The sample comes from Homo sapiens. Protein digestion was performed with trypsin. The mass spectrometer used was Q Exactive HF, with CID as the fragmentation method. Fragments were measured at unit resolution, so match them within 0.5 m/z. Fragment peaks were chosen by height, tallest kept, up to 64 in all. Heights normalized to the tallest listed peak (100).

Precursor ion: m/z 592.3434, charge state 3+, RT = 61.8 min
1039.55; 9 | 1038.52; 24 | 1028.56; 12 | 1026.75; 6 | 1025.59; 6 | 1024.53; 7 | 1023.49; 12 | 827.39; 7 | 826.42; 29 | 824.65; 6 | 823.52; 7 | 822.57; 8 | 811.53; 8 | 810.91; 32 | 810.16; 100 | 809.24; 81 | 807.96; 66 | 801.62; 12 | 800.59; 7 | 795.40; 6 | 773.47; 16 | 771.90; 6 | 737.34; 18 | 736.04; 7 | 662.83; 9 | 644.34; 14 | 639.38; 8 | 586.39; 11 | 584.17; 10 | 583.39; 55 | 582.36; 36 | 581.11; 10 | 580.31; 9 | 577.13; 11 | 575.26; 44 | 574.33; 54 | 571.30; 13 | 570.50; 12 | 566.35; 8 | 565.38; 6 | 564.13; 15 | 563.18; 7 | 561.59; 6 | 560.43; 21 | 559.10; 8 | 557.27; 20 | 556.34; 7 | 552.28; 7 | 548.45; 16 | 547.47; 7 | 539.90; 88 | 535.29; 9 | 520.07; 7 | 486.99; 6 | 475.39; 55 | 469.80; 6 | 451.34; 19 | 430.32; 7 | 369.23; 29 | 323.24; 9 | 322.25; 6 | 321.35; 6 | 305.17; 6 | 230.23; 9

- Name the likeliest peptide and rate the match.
  (+304.21)-K(+304.21)PDEDMK(+304.21)
Posterior probability: 95%

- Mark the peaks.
  - 451.34: y1
- 582.36: y2
- 826.42: y4
- 1038.52: y6
- 369.23: b1++
- 475.39: b3++
- 539.90: b4++
- 662.83: b6++
- 565.38: y2-NH3
- 586.39: p-H2O+++
- 827.39: y4 13C
- 1039.55: y6 13C

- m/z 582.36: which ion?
  m/z 582.36 represents y2, namely the last 2 residues (MK), charge 1+.